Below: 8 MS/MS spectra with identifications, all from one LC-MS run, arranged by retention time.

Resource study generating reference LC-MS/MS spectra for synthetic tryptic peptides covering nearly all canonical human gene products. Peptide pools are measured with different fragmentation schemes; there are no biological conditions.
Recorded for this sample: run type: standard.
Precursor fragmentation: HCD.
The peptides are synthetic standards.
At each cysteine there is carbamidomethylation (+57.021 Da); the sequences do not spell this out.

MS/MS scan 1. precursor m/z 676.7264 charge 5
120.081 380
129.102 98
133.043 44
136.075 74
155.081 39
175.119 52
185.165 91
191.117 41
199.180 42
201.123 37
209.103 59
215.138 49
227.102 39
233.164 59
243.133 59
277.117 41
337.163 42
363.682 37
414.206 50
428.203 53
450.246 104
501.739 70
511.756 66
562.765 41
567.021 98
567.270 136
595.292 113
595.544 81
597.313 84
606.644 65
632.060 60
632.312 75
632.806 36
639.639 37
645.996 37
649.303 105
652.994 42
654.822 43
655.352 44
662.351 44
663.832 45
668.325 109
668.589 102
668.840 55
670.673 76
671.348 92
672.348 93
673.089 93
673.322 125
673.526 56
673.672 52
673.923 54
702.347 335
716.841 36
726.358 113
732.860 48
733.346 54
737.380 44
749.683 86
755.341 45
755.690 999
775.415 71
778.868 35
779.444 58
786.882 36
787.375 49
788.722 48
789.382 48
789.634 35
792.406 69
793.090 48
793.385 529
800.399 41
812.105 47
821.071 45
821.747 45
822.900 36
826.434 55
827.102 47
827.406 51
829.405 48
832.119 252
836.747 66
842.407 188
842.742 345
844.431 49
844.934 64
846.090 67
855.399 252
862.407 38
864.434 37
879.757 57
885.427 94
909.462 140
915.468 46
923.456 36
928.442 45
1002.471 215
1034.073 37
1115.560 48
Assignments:
175.12,y1
655.35,y5
511.76,y8++
909.46,y15++
606.64,y15+++
702.35,y18+++
755.69,y19+++
793.39,y20+++
842.41,y21+++
928.44,y23+++
209.10,b2
337.16,b3
450.25,b4
597.31,b5
726.36,b6
363.68,b6++
855.40,b7
428.20,b7++
1002.47,b8
501.74,b8++
1115.56,b9
639.64,b16+++
827.41,a7
673.32,precursor-NH3^5
215.14,internal LT
243.13,internal EL
277.12,internal FE
120.08,F immonium
133.04,C(cam) immonium
673.53,precursor-NH3^5 isotope
842.74,y21+++ isotope
Match: AHQIFEEFICSEAPKEVNIDHETHELTR
Assignment confidence: 0.99
Modifications: only the fixed ones; Explained intensity: 53%

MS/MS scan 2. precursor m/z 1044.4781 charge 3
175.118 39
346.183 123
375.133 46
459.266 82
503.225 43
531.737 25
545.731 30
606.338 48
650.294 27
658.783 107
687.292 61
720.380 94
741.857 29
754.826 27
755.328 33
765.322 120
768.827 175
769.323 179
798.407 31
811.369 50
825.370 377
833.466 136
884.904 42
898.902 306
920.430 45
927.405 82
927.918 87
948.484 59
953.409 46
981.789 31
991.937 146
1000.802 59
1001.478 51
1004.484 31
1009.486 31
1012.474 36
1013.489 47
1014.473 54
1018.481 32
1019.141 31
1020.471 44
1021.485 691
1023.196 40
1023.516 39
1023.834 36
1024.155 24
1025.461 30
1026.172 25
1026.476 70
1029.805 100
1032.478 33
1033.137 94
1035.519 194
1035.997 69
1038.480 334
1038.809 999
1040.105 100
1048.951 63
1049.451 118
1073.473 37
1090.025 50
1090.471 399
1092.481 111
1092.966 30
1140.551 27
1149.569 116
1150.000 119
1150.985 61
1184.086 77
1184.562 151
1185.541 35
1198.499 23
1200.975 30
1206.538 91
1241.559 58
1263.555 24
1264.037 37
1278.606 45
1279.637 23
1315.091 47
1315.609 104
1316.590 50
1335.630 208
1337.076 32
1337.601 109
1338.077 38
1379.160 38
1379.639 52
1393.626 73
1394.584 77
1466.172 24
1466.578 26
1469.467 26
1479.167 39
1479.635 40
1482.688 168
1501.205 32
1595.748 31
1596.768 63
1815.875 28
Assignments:
175.12,y1
346.18,y3
459.27,y4
606.34,y5
720.38,y6
833.47,y7
948.48,y8
1035.52,y9
1149.57,y10
1278.61,y11
1335.63,y12
1482.69,y13
741.86,y13++
798.41,y14++
1815.88,y16
1021.49,y18++
1090.03,y19++
1140.55,y20++
1241.56,y22++
1315.09,y23++
1379.16,y24++
981.79,y26+++
1000.80,y27+++
375.13,b4
503.23,b5
650.29,b6
765.32,b7
953.41,b9
1090.47,b10
545.73,b10++
658.78,b12++
687.29,b13++
768.83,b14++
825.37,b15++
898.90,b16++
927.41,b17++
991.94,b18++
1048.95,b19++
1092.48,b20++
1150.00,b21++
1206.54,b22++
1263.56,b23++
1337.08,b24++
1393.63,b25++
1479.17,b27++
1018.48,y9-NH3
1012.47,y18-H2O++
1038.48,precursor-H2O+++
1038.81,precursor-NH3+++
769.32,b14++ isotope
1049.45,b19++ isotope
Match: MGGEKFDSTHPEGYLFGENSDLNFLGNR
Assignment confidence: 0.99
Modifications: none; Explained intensity: 73%

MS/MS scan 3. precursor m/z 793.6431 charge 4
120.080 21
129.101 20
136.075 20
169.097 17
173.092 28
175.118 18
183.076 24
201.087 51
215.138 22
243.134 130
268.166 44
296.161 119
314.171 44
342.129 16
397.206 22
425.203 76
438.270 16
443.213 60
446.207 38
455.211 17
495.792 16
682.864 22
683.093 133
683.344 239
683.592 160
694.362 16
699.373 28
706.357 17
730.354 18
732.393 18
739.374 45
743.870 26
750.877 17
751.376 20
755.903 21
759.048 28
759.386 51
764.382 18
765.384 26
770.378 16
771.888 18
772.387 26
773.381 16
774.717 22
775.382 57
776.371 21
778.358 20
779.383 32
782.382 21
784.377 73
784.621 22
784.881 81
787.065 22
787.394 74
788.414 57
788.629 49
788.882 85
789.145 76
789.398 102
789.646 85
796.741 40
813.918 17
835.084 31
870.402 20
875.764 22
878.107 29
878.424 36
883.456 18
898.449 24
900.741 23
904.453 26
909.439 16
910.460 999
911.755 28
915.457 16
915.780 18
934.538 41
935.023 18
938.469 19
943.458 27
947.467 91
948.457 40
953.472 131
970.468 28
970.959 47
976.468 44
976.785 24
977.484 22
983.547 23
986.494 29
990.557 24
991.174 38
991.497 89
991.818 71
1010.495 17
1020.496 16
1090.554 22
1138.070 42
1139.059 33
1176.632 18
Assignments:
495.79,y8++
1176.63,y10
682.86,y12++
732.39,y13++
813.92,y14++
1138.07,y20++
759.05,y20+++
796.74,y21+++
835.08,y22+++
878.11,y23+++
910.46,y24+++
953.47,y25+++
991.17,y26+++
201.09,b2
314.17,b3
443.21,b4
129.10,y1-H2O
183.08,b2-H2O
296.16,b3-H2O
425.20,b4-H2O
976.47,b9-H2O
173.09,a2
789.15,precursor-H2O++++
789.40,precursor-NH3++++
215.14,internal LE-CO
243.13,internal LE
342.13,internal PED
455.21,internal PEDI
120.08,F immonium
136.08,Y immonium
759.39,y20+++ isotope
789.65,precursor-NH3++++ isotope
Match: EALEPEDIPHEADVYVSTGEPFLNPFKK
Assignment confidence: 0.90
Modifications: none; Explained intensity: 49%

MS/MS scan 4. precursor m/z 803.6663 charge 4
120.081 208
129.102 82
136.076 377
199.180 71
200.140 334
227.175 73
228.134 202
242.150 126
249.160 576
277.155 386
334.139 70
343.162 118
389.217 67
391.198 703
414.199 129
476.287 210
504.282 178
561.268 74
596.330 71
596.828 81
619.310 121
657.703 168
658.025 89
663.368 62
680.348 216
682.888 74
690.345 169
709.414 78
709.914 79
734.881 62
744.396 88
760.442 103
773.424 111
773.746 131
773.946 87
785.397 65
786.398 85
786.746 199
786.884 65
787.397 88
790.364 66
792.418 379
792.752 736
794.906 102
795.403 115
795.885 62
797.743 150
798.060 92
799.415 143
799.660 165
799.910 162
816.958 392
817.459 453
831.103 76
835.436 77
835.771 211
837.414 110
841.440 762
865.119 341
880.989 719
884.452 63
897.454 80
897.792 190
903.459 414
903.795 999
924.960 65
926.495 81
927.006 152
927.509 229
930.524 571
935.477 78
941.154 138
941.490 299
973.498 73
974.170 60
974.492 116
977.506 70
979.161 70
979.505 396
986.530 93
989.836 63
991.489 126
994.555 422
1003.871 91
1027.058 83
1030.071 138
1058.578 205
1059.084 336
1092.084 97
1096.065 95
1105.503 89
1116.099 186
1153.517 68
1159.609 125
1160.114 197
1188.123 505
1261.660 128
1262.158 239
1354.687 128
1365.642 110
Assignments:
596.33,y9++
709.41,y11++
816.96,y13++
880.99,y14++
930.52,y15++
994.56,y16++
663.37,y16+++
1030.07,y17++
1058.58,y18++
1116.10,y19++
744.40,y19+++
1159.61,y20++
1188.12,y21++
792.42,y21+++
1261.66,y22++
841.44,y22+++
865.12,y23+++
1354.69,y24++
903.46,y24+++
941.15,y25+++
979.16,y26+++
277.16,b2
391.20,b3
504.28,b4
619.31,b5
690.35,b6
837.41,b7
1153.52,b11
249.16,a2
476.29,a4
799.42,precursor-NH3++++
199.18,internal LL-CO
200.14,internal LN-CO
227.18,internal LL
228.13,internal LN
242.15,internal QL
334.14,internal DAF
343.16,internal NID
414.20,internal NIDA
120.08,F immonium
136.08,Y immonium
596.83,y9++ isotope
709.91,y11++ isotope
792.75,y21+++ isotope
799.66,precursor-NH3++++ isotope
799.91,precursor-NH3++++ 2nd isotope
817.46,y13++ isotope
903.80,y24+++ isotope
941.49,y25+++ isotope
1059.08,y18++ isotope
1160.11,y20++ isotope
1262.16,y22++ isotope
Match: YLNIDAFGSDGAQVQSQLLWHLQRQAPR
Assignment confidence: 0.99
Modifications: none; Explained intensity: 73%

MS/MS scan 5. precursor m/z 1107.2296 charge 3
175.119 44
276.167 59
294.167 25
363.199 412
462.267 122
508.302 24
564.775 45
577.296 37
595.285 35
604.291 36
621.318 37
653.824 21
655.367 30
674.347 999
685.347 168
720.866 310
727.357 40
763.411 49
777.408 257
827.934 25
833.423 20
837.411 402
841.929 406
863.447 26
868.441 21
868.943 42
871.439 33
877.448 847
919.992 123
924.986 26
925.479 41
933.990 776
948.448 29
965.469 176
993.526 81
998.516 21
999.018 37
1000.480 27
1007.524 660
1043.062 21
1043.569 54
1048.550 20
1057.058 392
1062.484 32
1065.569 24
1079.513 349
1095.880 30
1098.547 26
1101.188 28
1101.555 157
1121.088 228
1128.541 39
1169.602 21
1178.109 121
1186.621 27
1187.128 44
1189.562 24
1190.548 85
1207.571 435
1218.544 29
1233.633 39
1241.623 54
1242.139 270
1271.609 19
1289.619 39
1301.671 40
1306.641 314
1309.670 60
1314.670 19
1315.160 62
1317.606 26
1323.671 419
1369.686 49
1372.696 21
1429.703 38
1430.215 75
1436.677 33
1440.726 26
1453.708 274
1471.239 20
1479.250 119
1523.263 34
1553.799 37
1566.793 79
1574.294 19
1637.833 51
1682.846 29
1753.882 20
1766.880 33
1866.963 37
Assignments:
175.12,y1
276.17,y2
363.20,y3
462.27,y4
577.30,y5
674.35,y6
837.41,y7
965.47,y8
1079.51,y9
1207.57,y10
604.29,y10++
1306.64,y11
653.82,y11++
1453.71,y12
727.36,y12++
1566.79,y13
1637.83,y14
1766.88,y15
294.17,b2
508.30,b4
655.37,b5
871.44,b7
1000.48,b8
1128.54,b9
564.78,b9++
1241.62,b10
621.32,b10++
1369.69,b11
685.35,b11++
1440.73,b12
720.87,b12++
1553.80,b13
777.41,b13++
1682.85,b14
841.93,b14++
1753.88,b15
877.45,b15++
1866.96,b16
933.99,b16++
1007.52,b17++
1057.06,b18++
1121.09,b19++
1178.11,b20++
1242.14,b21++
1323.67,b22++
1429.70,b24++
1479.25,b25++
948.45,y8-NH3
1062.48,y9-NH3
1189.56,y10-H2O
1190.55,y10-NH3
595.29,y10-H2O++
1436.68,y12-NH3
833.42,b14-NH3++
868.44,b15-H2O++
924.99,b16-H2O++
925.48,b16-NH3++
998.52,b17-H2O++
999.02,b17-NH3++
1048.55,b18-NH3++
1169.60,b20-NH3++
1233.63,b21-NH3++
1314.67,b22-H2O++
1315.16,b22-NH3++
1101.56,precursor-NH3+++
868.94,b15-H2O++ isotope
1430.22,b24++ isotope
Match: HRTIFSEEQLQALEALFVQNQYPDVSTR
Assignment confidence: 0.99
Modifications: none; Explained intensity: 92%

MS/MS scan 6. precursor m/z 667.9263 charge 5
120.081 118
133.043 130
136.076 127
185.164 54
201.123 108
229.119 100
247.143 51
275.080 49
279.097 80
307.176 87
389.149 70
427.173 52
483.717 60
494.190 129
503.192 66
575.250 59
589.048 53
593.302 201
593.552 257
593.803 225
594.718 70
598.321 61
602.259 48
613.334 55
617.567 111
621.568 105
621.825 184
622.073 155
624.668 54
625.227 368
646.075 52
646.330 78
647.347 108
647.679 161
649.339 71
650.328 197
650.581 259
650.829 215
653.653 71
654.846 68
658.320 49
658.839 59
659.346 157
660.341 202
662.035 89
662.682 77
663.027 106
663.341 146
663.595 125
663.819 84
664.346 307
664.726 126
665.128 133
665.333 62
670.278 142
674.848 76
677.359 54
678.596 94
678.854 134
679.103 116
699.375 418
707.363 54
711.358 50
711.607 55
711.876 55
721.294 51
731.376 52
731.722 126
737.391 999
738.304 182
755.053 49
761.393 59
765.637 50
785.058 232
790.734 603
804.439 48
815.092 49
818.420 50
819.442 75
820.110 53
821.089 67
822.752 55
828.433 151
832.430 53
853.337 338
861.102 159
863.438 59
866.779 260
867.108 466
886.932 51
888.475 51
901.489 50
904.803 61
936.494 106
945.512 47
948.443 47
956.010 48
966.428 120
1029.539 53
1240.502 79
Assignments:
598.32,y15+++
647.35,y16+++
699.38,y18+++
737.39,y19+++
790.73,y20+++
828.43,y21+++
866.78,y22+++
279.10,b2
494.19,b4
625.23,b5
738.30,b6
853.34,b7
966.43,b8
1240.50,b10
888.48,y15-NH3++
721.29,b6-NH3
389.15,internal DLC
503.19,internal DLCN
120.08,F immonium
133.04,C(cam) immonium
136.08,Y immonium
647.68,y16+++ isotope
867.11,y22+++ isotope
Match: YDSQMIDLCNVGFQFYRSLEHFGGKPVK
Assignment confidence: 0.90
Modifications: only the fixed ones; Explained intensity: 41%

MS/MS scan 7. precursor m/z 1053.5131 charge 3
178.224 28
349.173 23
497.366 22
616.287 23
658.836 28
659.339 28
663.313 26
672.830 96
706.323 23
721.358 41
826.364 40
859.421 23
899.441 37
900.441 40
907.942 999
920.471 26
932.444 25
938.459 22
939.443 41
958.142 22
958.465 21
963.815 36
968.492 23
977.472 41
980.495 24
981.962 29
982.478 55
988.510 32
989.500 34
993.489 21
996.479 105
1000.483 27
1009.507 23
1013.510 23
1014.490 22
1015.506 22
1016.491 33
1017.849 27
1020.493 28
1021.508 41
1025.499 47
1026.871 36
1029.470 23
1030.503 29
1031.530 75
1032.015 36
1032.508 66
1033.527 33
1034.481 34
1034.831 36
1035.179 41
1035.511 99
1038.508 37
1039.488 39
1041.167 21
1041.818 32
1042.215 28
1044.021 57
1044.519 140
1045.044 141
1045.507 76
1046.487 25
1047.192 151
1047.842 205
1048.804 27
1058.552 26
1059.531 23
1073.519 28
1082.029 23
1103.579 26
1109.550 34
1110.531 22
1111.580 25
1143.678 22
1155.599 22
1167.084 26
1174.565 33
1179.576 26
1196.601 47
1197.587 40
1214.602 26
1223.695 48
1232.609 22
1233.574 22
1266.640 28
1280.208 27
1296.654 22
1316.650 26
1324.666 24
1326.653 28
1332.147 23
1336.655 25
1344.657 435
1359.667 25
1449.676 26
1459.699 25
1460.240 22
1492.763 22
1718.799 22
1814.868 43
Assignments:
349.17,y3
663.31,y5
826.36,y6
939.44,y7
996.48,y8
1109.55,y9
1196.60,y10
1359.67,y11
859.42,y14++
1814.87,y15
907.94,y15++
1059.53,b10
1174.57,b11
616.29,b12++
1344.66,b13
672.83,b13++
721.36,b14++
900.44,b17++
981.96,b18++
1025.50,b19++
1082.03,b20++
1110.53,b21++
1167.08,b22++
1179.58,y10-NH3
899.44,y15-NH3++
1326.65,b13-H2O
1016.49,b19-H2O++
1073.52,b20-NH3++
1031.53,a10
1047.84,precursor-NH3+++
706.32,internal PPFNYS
Match: DGNPLTSRFADGLPPFNYSLGLYQWSDK
Assignment confidence: 0.90
Modifications: none; Explained intensity: 52%

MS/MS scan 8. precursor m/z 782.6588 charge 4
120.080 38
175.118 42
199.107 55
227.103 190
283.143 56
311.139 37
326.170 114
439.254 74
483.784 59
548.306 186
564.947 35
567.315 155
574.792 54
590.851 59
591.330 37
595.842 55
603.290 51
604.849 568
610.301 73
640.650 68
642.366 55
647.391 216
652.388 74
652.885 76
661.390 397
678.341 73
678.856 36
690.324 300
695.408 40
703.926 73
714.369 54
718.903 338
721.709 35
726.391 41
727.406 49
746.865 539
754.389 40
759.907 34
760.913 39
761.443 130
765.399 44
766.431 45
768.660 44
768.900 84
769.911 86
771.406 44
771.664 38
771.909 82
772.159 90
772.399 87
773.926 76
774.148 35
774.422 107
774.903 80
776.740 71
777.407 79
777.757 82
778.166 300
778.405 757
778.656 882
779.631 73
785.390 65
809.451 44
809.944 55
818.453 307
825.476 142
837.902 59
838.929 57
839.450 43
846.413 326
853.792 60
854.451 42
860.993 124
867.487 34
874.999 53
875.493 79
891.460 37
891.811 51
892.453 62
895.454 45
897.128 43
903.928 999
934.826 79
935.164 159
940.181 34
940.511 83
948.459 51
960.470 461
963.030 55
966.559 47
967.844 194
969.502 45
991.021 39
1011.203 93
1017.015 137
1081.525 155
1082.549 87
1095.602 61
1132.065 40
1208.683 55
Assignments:
175.12,y1
785.39,y7
948.46,y8
574.79,y10++
610.30,y11++
690.32,y12++
746.87,y13++
846.41,y15++
903.93,y16++
960.47,y17++
640.65,y17+++
1017.02,y18++
678.34,y18+++
1081.53,y19++
754.39,y20+++
854.45,y23+++
897.13,y24+++
934.83,y25+++
967.84,y26+++
227.10,b2
326.17,b3
439.25,b4
567.32,b5
695.41,b6
867.49,b8
966.56,b9
483.78,b9++
1095.60,b10
548.31,b10++
1208.68,b11
604.85,b11++
661.39,b12++
718.90,b13++
818.45,b15++
875.00,b16++
837.90,y15-NH3++
595.84,b11-H2O++
652.39,b12-H2O++
652.89,b12-NH3++
773.93,b14-H2O++
774.42,b14-NH3++
809.45,b15-H2O++
809.94,b15-NH3++
199.11,a2
778.17,precursor-H2O++++
778.41,precursor-NH3++++
778.66,precursor-NH3++++ isotope
875.49,b16++ isotope
935.16,y25+++ isotope
Match: PEVLQKATVELLDQALCASLYGHSLTDR
Assignment confidence: 0.99
Modifications: only the fixed ones; Explained intensity: 74%